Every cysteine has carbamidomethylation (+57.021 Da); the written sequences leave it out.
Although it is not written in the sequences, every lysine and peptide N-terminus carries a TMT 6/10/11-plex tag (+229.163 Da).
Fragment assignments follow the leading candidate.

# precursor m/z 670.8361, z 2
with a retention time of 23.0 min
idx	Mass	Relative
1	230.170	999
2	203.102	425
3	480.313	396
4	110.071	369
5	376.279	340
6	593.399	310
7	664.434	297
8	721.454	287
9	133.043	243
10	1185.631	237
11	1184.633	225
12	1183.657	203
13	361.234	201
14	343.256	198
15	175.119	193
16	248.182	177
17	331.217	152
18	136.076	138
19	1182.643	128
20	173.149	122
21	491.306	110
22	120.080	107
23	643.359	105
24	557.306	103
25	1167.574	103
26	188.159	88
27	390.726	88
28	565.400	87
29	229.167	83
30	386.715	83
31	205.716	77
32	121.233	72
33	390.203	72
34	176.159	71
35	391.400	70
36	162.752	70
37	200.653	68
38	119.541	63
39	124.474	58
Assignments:
203.102: y2 +PS
343.256: b1 +L
480.313: b2 +H
593.399: b3 +L
664.434: b4 +A
721.454: b5 +G
361.234: b5 2+
565.400: a3
110.071: Imm-H
133.043: Imm-C(cam)
230.170: tag ion
Candidates, best first:
1) LHLAGPCCPS, probability 0.99
Modifications: only the fixed ones; Chemical formula: C54[13C]4H94N15[15N]O16S2; Calculated mass: 1339.6580 Da; Error: -0.2 ppm; Protein: Retbindin (RTBDN, Q9BSG5); Location: 53-62; Peptide ends: one end was not made by the enzyme

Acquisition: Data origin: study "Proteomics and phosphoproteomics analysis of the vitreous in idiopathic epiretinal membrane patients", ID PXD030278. The material is from Homo sapiens. The sample: material: vitreous humor. Proteins were digested with trypsin. Spectra were recorded on Orbitrap Exploris 480 using HCD fragmentation.